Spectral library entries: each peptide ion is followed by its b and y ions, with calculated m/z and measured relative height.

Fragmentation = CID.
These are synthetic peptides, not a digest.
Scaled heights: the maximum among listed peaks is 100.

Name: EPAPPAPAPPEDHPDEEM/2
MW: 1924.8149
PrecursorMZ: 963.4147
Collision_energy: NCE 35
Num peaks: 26
395.193 1 b(4)
492.245 1 b(5)
523.170 2 y(4)
563.282 2 b(6)
598.232 1 y(10)++
620.223 5 y(5)
682.277 2 y(12)++
731.372 5 b(8)
757.282 4 y(6)
759.847 2 b(15)++
766.322 2 y(14)++
814.849 100 y(15)++
824.368 2 b(16)++
850.367 14 y(16)++
872.309 5 y(7)
888.889 4 b(17)++
898.893 2 y(17)++
1098.404 2 y(9)
1169.547 1 b(12)
1195.457 46 y(10)
1266.494 2 y(11)
1306.606 3 b(13)
1363.547 55 y(12)
1434.584 1 y(13)
1531.637 3 y(14)
1628.690 2 y(15)

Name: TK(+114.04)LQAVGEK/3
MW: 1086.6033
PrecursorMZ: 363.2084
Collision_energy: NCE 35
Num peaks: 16
147.113 1 y(1)
216.626 7 y(4)++
252.145 3 y(5)++
293.171 9 b(4)++
316.174 2 y(6)++
328.690 10 b(5)++
333.177 34 y(3)
344.193 100 b(2)
372.716 5 y(7)++
378.224 13 b(6)++
432.245 17 y(4)
457.277 2 b(3)
503.282 20 y(5)
585.336 3 b(4)
631.341 1 y(6)
656.373 9 b(5)

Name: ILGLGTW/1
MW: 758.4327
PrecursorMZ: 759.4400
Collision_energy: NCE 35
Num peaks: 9
284.197 22 b(3)
306.145 9 y(2)
363.166 11 y(3)
397.281 25 b(4)
454.302 27 b(5)
476.250 18 y(4)
533.272 100 y(5)
555.350 85 b(6)
646.356 24 y(6)

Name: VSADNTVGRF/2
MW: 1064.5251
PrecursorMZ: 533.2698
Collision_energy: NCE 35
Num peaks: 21
166.086 4 y(1)
187.108 19 b(2)
258.145 4 b(3)
322.187 13 y(2)
373.172 24 b(4)
379.209 100 y(3)
404.701 1 y(7)++
440.220 19 y(8)++
450.730 80 b(9)++
478.277 61 y(4)
483.736 17 y(9)++
487.215 14 b(5)
579.325 29 y(5)
588.262 11 b(6)
687.331 15 b(7)
693.368 38 y(6)
744.352 4 b(8)
808.395 35 y(7)
879.432 66 y(8)
900.453 16 b(9)
966.464 21 y(9)

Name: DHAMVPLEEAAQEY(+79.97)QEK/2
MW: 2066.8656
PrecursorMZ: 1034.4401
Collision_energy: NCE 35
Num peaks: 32
324.130 10 b(3)
447.213 1 b(8)++
455.171 13 b(4)
554.239 27 b(5)
647.244 3 y(4)
652.756 2 y(10)++
757.824 4 y(12)++
764.376 2 b(7)
776.286 6 y(5)
807.358 2 y(13)++
832.837 2 b(14)++
893.419 5 b(8)
896.866 1 b(15)++
904.345 5 y(6)
908.397 4 y(15)++
961.387 4 b(16)++
975.382 6 y(7)
976.927 12 y(16)++
1022.461 9 b(9)
1046.419 5 y(8)
1093.498 4 b(10)
1164.535 4 b(11)
1175.462 5 y(9)
1292.594 5 b(12)
1304.504 4 y(10)
1417.588 3 y(11)
1421.637 3 b(13)
1514.641 100 y(12)
1613.709 10 y(13)
1664.666 2 b(14)
1744.750 5 y(14)
1815.787 4 y(15)

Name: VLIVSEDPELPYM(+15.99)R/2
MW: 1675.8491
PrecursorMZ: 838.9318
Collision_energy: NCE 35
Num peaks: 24
326.244 6 b(3)
425.312 5 b(4)
485.218 2 y(3)
512.344 3 b(5)
518.742 3 y(8)++
582.270 100 y(4)
583.263 14 y(9)++
626.779 2 y(10)++
641.387 8 b(6)
676.314 8 y(11)++
695.354 13 y(5)
732.856 11 y(12)++
756.414 28 b(7)
789.398 4 y(13)++
824.397 5 y(6)
921.450 41 y(7)
982.509 10 b(9)
1036.477 22 y(8)
1095.593 46 b(10)
1165.519 8 y(9)
1192.646 1 b(11)
1252.551 19 y(10)
1351.620 6 y(11)
1502.745 3 b(13)

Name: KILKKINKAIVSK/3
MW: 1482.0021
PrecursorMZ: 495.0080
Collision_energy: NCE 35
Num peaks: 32
147.113 4 y(1)
234.145 5 y(2)
242.186 5 b(2)
259.171 6 y(5)++
306.234 2 b(5)++
323.218 16 y(6)++
333.213 5 y(3)
355.270 7 b(3)
362.776 3 b(6)++
380.240 5 y(7)++
419.797 12 b(7)++
436.782 9 y(8)++
446.297 12 y(4)
483.365 27 b(4)
483.845 62 b(8)++
500.829 7 y(9)++
517.334 11 y(5)
519.363 4 b(9)++
564.877 20 y(10)++
575.905 5 b(10)++
611.460 42 b(5)
621.419 100 y(11)++
625.440 19 b(11)++
645.429 20 y(6)
668.956 58 b(12)++
677.961 94 y(12)++
724.544 2 b(6)
759.472 4 y(7)
838.587 9 b(7)
872.556 5 y(8)
966.682 1 b(8)
1000.651 3 y(9)

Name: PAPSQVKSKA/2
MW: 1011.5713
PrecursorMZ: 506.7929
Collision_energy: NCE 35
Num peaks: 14
169.097 8 b(2)
305.182 3 y(3)
422.748 100 y(8)++
433.277 3 y(4)
458.267 8 y(9)++
462.269 30 b(9)++
481.241 1 b(5)
532.345 3 y(5)
580.309 4 b(6)
660.404 2 y(6)
708.404 3 b(7)
747.436 2 y(7)
844.489 37 y(8)
915.526 1 y(9)

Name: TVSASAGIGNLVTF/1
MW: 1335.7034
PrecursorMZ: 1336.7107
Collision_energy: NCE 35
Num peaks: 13
593.329 1 y(5)
650.351 4 y(6)
687.367 12 b(8)
763.435 6 y(7)
820.456 45 y(8)
858.432 10 b(10)
891.493 14 y(9)
971.516 82 b(11)
978.525 21 y(10)
1049.563 6 y(11)
1070.584 100 b(12)
1136.595 58 y(12)
1171.632 43 b(13)

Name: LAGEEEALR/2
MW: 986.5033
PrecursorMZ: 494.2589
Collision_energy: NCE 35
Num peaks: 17
175.119 4 y(1)
185.128 18 b(2)
242.150 3 b(3)
244.645 5 y(4)++
288.203 5 y(2)
359.240 7 y(3)
371.193 9 b(4)
402.198 5 y(7)++
437.717 9 y(8)++
488.283 12 y(4)
617.325 30 y(5)
629.278 5 b(6)
700.315 2 b(7)
746.368 5 y(6)
803.389 100 y(7)
813.399 4 b(8)
874.427 12 y(8)

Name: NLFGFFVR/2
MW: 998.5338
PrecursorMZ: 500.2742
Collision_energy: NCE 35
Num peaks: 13
175.119 2 y(1)
228.134 25 b(2)
274.187 2 y(2)
375.203 23 b(3)
386.711 2 y(6)++
421.256 6 y(3)
432.224 3 b(4)
443.253 4 y(7)++
568.324 3 y(4)
579.293 3 b(5)
625.346 39 y(5)
772.414 100 y(6)
825.429 1 b(7)

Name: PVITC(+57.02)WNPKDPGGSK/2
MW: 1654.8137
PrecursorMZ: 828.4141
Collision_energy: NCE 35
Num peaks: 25
291.166 1 y(3)
310.213 2 b(3)
348.188 2 y(4)
393.211 1 y(8)++
411.260 1 b(4)
445.241 88 y(5)
543.272 1 y(10)++
560.267 5 y(6)
571.291 3 b(5)
673.812 4 y(12)++
688.362 1 y(7)
711.845 1 b(13)++
730.354 10 y(13)++
755.361 2 b(14)++
757.370 4 b(6)
779.888 3 y(14)++
785.415 24 y(8)
871.413 8 b(7)
899.458 8 y(9)
1085.537 7 y(10)
1096.561 4 b(9)
1211.588 100 b(10)
1245.568 4 y(11)
1346.616 6 y(12)
1459.700 2 y(13)

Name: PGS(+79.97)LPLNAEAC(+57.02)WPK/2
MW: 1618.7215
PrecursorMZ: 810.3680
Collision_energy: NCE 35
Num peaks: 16
244.166 1 y(2)
430.245 1 y(3)
590.276 2 y(4)
593.290 7 y(10)++
645.301 2 b(6)
649.832 2 y(11)++
661.313 8 y(5)
733.331 2 y(12)++
759.344 2 b(7)
761.842 100 y(13)++
790.355 6 y(6)
861.392 7 y(7)
975.435 4 y(8)
1088.519 2 y(9)
1185.572 34 y(10)
1298.656 2 y(11)